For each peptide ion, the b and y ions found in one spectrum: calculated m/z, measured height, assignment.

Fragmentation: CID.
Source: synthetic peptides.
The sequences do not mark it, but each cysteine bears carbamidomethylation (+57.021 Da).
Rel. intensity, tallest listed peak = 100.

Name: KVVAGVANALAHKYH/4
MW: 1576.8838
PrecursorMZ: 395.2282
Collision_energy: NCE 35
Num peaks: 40
156.077 1 y1
219.115 1 y5+++
228.152 1 b5++
228.171 1 b2
256.810 1 y6+++
277.687 7 b6++
280.489 1 y7+++
292.651 1 y4++
313.205 11 b7++
318.503 8 y8+++
327.239 3 b3
328.169 3 y5++
342.182 71 y9+++
370.227 3 b8++
375.205 9 y10+++
377.893 1 b12+++
384.711 6 y6++
398.276 1 b4
405.745 1 b9++
417.891 2 y12+++
420.230 19 y7++
420.591 19 b13+++
447.235 1 y3
450.914 1 y13+++
455.298 51 b5
462.287 1 b10++
474.945 1 b14+++
477.251 97 y8++
483.937 2 y14+++
512.770 100 y9++
554.366 43 b6
562.304 2 y10++
584.294 1 y4
590.815 4 y11++
625.403 3 b7
626.333 2 y12++
655.331 1 y5
675.867 1 y13++
739.446 1 b8
810.483 1 b9

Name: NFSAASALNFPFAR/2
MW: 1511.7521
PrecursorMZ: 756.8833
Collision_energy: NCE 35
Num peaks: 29
246.156 2 y2
262.119 15 b2
349.151 7 b3
393.224 4 y3
420.188 7 b4
468.259 2 y8++
490.277 100 y4
491.225 42 b5
511.775 3 y9++
547.293 3 y10++
578.257 7 b6
626.328 11 y12++
637.346 51 y5
649.294 11 b7
699.862 17 y13++
751.389 31 y6
762.378 2 b8
864.473 62 y7
876.421 12 b9
935.510 41 y8
1022.542 78 y9
1023.489 70 b10
1093.579 87 y10
1120.542 2 b11
1164.616 16 y11
1251.648 21 y12
1267.611 3 b12
1338.648 6 b13
1398.716 1 y13

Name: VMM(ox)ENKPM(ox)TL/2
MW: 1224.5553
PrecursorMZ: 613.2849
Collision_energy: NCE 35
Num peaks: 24
231.116 13 b2
233.150 21 y2
360.191 1 y6++
375.170 1 b6++
378.152 22 b3
380.185 2 y3
423.696 5 b7++
424.713 1 y7++
477.238 79 y4
497.214 7 b8++
498.230 100 y8++
507.194 29 b4
547.738 50 b9++
563.751 74 y9++
605.333 63 y5
621.237 19 b5
719.376 37 y6
749.332 40 b6
846.385 2 b7
848.418 48 y7
993.420 35 b8
995.454 66 y8
1094.468 2 b9
1126.494 1 y9

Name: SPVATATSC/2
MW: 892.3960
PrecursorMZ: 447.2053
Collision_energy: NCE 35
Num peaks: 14
179.048 1 y1
185.092 1 b2
266.081 1 y2
284.160 1 b3
355.198 1 b4
367.128 1 y3
438.165 100 y4
456.245 1 b5
527.282 1 b6
539.213 1 y5
610.250 1 y6
628.330 1 b7
709.319 1 y7
715.362 1 b8

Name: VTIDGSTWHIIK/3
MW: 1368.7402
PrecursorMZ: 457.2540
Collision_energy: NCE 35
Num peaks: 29
147.113 1 y1
187.144 1 y3++
201.123 9 b2
255.674 1 y4++
260.197 1 y2
314.207 1 b3
348.713 1 y5++
373.281 1 y3
399.237 1 y6++
429.234 2 b4
442.753 2 y7++
471.264 7 y8++
486.256 1 b5
499.241 1 b9++
510.340 1 y4
528.777 16 y9++
555.783 1 b10++
573.288 1 b6
585.319 100 y10++
612.325 1 b11++
635.843 34 y11++
674.336 1 b7
696.419 1 y5
797.467 1 y6
884.499 1 y7
941.520 1 y8
997.474 1 b9
1056.547 1 y9
1110.558 1 b10

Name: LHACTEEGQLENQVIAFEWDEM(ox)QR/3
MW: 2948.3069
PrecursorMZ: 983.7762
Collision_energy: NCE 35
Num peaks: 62
292.136 1 b5++
303.178 3 y2
322.187 1 b3
421.179 1 b7++
450.213 11 y3
482.218 1 b4
505.206 1 y7++
513.719 1 b9++
570.261 2 b10++
578.740 2 y8++
579.255 21 y4
583.266 3 b5
614.259 5 y9++
634.782 4 b11++
670.801 9 y10++
691.804 5 b12++
694.282 49 y5
712.308 6 b6
720.335 5 y11++
755.833 24 b13++
784.364 5 y12++
805.367 72 b14++
841.351 29 b7
841.386 29 y13++
861.909 68 b15++
880.362 89 y6
897.428 63 b16++
898.372 22 b8
905.907 12 y14++
962.449 48 y15++
970.962 43 b17++
1009.404 73 y7
1026.431 30 b9
1026.478 30 y16++
1035.484 49 b18++
1054.989 4 y17++
1119.510 12 y18++
1128.523 33 b19++
1139.515 17 b10
1156.473 85 y8
1186.037 29 b20++
1227.510 100 y9
1234.555 2 y20++
1250.558 21 b21++
1268.558 11 b11
1314.571 1 y21++
1324.076 12 b22++
1340.594 58 y10
1350.089 2 y22++
1382.600 5 b12
1388.105 20 b23++
1418.619 1 y23++
1439.662 9 y11
1510.659 4 b13
1567.721 1 y12
1609.728 10 b14
1681.764 2 y13
1722.812 6 b15
1793.849 2 b16
1810.807 1 y14
1923.891 1 y15
1940.917 1 b17

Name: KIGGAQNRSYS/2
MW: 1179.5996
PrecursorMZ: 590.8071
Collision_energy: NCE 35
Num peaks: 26
214.137 1 b5++
242.186 4 b2
269.113 1 y2
299.208 1 b3
335.188 1 b7++
356.145 3 y3
356.229 3 b4
377.678 1 y6++
413.196 8 y7++
413.238 8 b8++
427.266 7 b5
470.218 3 y9++
512.246 12 y4
526.760 24 y10++
538.286 40 b10++
555.325 46 b6
626.289 12 y5
669.368 7 b7
754.348 11 y6
825.385 13 y7
825.469 13 b8
882.406 11 y8
912.501 1 b9
939.428 100 y9
1052.512 39 y10
1075.564 2 b10

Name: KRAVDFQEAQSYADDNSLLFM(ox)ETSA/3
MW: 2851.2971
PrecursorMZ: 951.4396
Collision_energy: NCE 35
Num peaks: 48
278.135 1 y3
285.203 1 b2
356.240 1 b3
359.206 1 b6++
407.177 3 y4
423.235 2 b7++
455.309 3 b4
487.756 6 b8++
523.275 8 b9++
554.213 8 y5
570.336 7 b5
587.304 20 b10++
630.820 15 b11++
701.281 17 y6
712.352 37 b12++
717.404 4 b6
747.870 27 b13++
805.384 17 b14++
814.365 15 y7
845.463 6 b7
862.897 24 b15++
919.919 18 b16++
927.449 10 y8
963.435 5 b17++
974.505 2 b8
1014.481 5 y9
1019.977 52 b18++
1045.542 2 b9
1076.519 100 b19++
1128.524 6 y10
1150.053 73 b20++
1173.601 1 b10
1223.571 46 b21++
1243.551 4 y11
1260.633 1 b11
1288.092 42 b22++
1338.616 45 b23++
1358.578 8 y12
1362.608 1 y24++
1382.132 1 b24++
1423.696 1 b12
1429.615 13 y13
1592.678 7 y14
1609.760 1 b14
1679.710 6 y15
1724.787 1 b15
1807.769 2 y16
1878.806 1 y17

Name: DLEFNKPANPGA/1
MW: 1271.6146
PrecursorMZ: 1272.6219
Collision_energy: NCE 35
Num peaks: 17
358.161 2 b3
358.172 2 y4
429.209 1 y5
505.229 6 b4
526.262 20 y6
619.272 14 b5
654.357 17 y7
747.367 11 b6
768.400 12 y8
844.420 12 b7
915.457 46 b8
915.468 46 y9
1029.500 100 b9
1044.511 9 y10
1126.553 10 b10
1157.595 55 y11
1183.574 13 b11

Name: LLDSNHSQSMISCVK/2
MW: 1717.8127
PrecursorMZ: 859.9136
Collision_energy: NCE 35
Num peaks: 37
246.181 2 y2
342.202 5 b3
384.188 3 b7++
406.212 15 y3
429.234 1 b4
491.733 6 b9++
493.244 60 y4
520.249 1 y9++
543.277 19 b5
557.253 15 b10++
588.779 21 y10++
606.328 29 y5
613.795 6 b11++
645.800 24 y11++
657.311 12 b12++
680.336 44 b6
689.316 51 y12++
737.327 49 b13++
737.368 49 y6
746.830 60 y13++
767.368 40 b7
803.372 29 y14++
824.400 61 y7
895.427 19 b8
952.459 24 y8
982.459 7 b9
1039.491 100 y9
1113.499 23 b10
1176.550 45 y10
1226.583 58 b11
1290.593 4 y11
1313.615 15 b12
1377.625 4 y12
1473.646 10 b13
1492.652 6 y13
1572.714 18 b14
1605.736 2 y14

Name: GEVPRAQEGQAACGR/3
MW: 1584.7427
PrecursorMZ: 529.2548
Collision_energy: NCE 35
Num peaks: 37
175.119 1 y1
187.071 10 b2
196.589 1 y3++
232.108 3 y4++
232.140 3 y2
267.626 2 y5++
270.150 1 b5++
286.140 14 b3
331.656 2 y6++
360.166 3 y7++
369.698 3 b7++
383.193 1 b4
392.171 10 y3
424.688 3 y8++
434.220 12 b8++
463.208 31 y4
488.717 1 y9++
524.235 1 y10++
534.245 5 y5
539.294 1 b5
562.278 31 b11++
597.797 10 b12++
602.286 2 y11++
610.331 1 b6
650.812 100 y12++
662.304 5 y6
677.812 3 b13++
700.347 20 y13++
706.323 1 b14++
719.325 4 y7
738.389 3 b7
848.368 2 y8
867.432 3 b8
924.453 2 b9
976.427 1 y9
1052.512 1 b10
1123.549 1 b11

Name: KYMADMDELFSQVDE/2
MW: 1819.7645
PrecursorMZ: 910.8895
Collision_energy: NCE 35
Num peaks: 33
263.087 2 y2
292.166 1 b2
362.156 10 y3
423.206 4 b3
428.172 1 b7++
490.214 6 y4
492.694 1 b8++
494.243 7 b4
549.236 1 b9++
577.246 33 y5
609.270 12 b5
622.770 3 b10++
666.286 3 b11++
724.315 30 y6
730.315 16 b12++
740.311 14 b6
779.849 38 b13++
837.363 64 b14++
837.399 64 y7
855.338 15 b7
966.441 8 y8
984.380 27 b8
1081.468 7 y9
1097.464 67 b9
1212.509 6 y10
1244.533 100 b10
1327.536 5 y11
1331.565 20 b11
1398.573 5 y12
1459.623 27 b12
1529.613 3 y13
1558.692 13 b13
1673.719 1 b14